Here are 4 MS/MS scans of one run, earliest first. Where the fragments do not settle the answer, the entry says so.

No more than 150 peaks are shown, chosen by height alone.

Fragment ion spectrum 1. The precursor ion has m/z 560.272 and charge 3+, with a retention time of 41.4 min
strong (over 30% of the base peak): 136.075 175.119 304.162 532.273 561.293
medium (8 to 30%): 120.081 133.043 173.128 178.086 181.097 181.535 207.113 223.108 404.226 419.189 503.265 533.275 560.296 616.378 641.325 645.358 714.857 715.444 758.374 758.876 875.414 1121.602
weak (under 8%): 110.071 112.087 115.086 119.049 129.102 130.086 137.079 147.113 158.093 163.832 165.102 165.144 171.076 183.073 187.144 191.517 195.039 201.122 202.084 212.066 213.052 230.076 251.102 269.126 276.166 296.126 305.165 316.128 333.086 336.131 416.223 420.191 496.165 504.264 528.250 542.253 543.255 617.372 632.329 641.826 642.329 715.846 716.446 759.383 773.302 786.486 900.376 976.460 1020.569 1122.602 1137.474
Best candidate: YSFC[Carbamidomethyl]TD[Dehydrated]HAVLVQTR, fair; YSFC[Carbamidomethyl]T[Dehydrated]DHAVLVQTR, speculative
These differ only in where the modification sits.
Protein match: Fibronectin (Fn1, P11276)
Interpreted peaks, taking the likeliest candidate:
110.071: imm. H
112.087: imm. R-NH3
120.081: imm. F
133.043: imm. C(cam)
136.075: imm. Y
137.079: imm. Y isotope
158.093: y1-NH3
175.119: y1
223.108: a2
251.102: b2
276.166: y2
336.131: internal-TD[Dehydrated]H
404.226: y3
496.165: internal-C[Carbamidomethyl]TD[Dehydrated]H
616.378: y5
632.329: y11-H2O 2+
641.325: y11 2+
641.826: y11 2+ isotope
642.329: y11 2+ 2nd isotope
714.857: y12 2+
715.444: y6
716.446: y6 isotope
758.374: y13 2+
758.876: y13 2+ isotope
759.383: y13 2+ 2nd isotope
786.486: y7
1020.569: y9
1121.602: y10
1122.602: y10 isotope

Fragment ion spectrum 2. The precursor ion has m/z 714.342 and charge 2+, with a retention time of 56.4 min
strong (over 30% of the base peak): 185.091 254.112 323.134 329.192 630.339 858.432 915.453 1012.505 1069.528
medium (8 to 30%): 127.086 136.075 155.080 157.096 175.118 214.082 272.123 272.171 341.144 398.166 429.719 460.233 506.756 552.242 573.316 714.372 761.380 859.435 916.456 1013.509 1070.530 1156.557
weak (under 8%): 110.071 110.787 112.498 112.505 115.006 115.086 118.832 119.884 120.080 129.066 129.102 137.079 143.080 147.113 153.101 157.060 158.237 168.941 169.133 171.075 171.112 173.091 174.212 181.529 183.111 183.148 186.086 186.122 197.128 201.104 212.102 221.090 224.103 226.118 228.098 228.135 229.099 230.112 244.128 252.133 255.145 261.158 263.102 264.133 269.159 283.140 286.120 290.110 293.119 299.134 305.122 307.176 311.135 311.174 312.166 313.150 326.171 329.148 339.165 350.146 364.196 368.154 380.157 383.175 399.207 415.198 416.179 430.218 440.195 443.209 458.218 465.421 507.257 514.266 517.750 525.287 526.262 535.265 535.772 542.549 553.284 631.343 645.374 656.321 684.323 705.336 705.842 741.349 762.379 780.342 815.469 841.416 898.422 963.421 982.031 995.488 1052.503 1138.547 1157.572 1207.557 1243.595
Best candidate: [Formyl]-GVSSGPGPMGLMGPR, good
Share of listed intensity explained: 76%
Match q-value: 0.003
Protein match: Collagen alpha-2(I) chain (Col1a2, Q01149)
Interpreted peaks:
127.086: internal-GP-CO
155.080: internal-GP
157.096: a2
171.112: internal-GL
175.118: y1
185.091: b2
201.104: internal-PM-CO
212.102: internal-GPG
229.099: internal-PM
244.128: a3
252.133: internal-PGP
254.112: b3-H2O
255.145: y2-NH3
272.123: b3
272.171: y2
286.120: internal-GPM
299.134: internal-SGPG
312.166: y3-NH3
329.192: y3
341.144: b4-H2O
383.175: internal-PGPM
398.166: b5-H2O
399.207: internal-PMGL
416.179: b5
429.719: y8 2+
430.218: y8 2+ isotope
440.195: internal-PGPMG
443.209: y4-NH3
460.233: y4
506.756: y10 2+
507.257: y10 2+ isotope
535.265: y11 2+
552.242: b7-H2O
553.284: internal-PGPMGL
573.316: y5
630.339: y6
631.343: y6 isotope
705.336: p-H2O 2+
705.842: p-H2O 2+ isotope
761.380: y7
762.379: y7 isotope
780.342: b9-H2O
858.432: y8
859.435: y8 isotope
898.422: y9-NH3
915.453: y9
916.456: y9 isotope
995.488: y10-NH3
1012.505: y10
1013.509: y10 isotope
1052.503: y11-NH3
1069.528: y11
1070.530: y11 isotope
1138.547: y12-H2O
1156.557: y12
1243.595: y13

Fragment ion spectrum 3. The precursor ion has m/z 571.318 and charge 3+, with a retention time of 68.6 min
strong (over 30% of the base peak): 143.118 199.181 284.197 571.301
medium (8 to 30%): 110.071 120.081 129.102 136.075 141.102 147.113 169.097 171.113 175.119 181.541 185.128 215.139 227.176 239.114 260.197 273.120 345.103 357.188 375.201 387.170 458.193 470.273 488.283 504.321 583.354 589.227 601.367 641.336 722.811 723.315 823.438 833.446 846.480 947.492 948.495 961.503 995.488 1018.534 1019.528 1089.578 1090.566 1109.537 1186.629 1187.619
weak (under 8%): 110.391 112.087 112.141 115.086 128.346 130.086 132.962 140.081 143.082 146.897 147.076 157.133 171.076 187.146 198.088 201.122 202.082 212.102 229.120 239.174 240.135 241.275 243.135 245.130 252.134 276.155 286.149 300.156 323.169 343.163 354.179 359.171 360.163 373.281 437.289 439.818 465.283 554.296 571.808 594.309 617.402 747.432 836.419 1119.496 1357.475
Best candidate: not identified

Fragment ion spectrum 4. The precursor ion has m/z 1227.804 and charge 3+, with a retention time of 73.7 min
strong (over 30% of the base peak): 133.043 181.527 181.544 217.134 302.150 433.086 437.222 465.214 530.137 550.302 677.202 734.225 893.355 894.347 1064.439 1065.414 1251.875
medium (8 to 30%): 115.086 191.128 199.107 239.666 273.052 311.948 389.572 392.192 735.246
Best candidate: C[Pyro-carbamidomethyl]EC[Carbamidomethyl]PFGYILEGNEC[Carbamidomethyl]VDTDEC[Carbamidomethyl]SVGNPC[Carbamidomethyl]GNGTC[Carbamidomethyl]K, tentative
Interpreted peaks:
133.043: imm. C(cam)
273.052: b2
302.150: internal-PFG
433.086: b3
465.214: y4
530.137: b4
677.202: b5
734.225: b6
893.355: y8
1064.439: y10
1065.414: y19 2+

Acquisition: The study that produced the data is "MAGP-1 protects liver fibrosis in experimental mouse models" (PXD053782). The sample analysed here came from Mus musculus. The study asks how loss of the microfibril protein MFAP-2 affects the extracellular matrix in fibrotic mouse liver. Livers from Mfap2 knockout mice and wild-type littermates, both given carbon tetrachloride (CCl4) for 8 weeks, were decellularized, and the insoluble matrisome of the scaffolds was compared by label-free proteomics. For digestion, trypsin was used. MS instrument: LTQ Orbitrap Elite | fragmentation: HCD.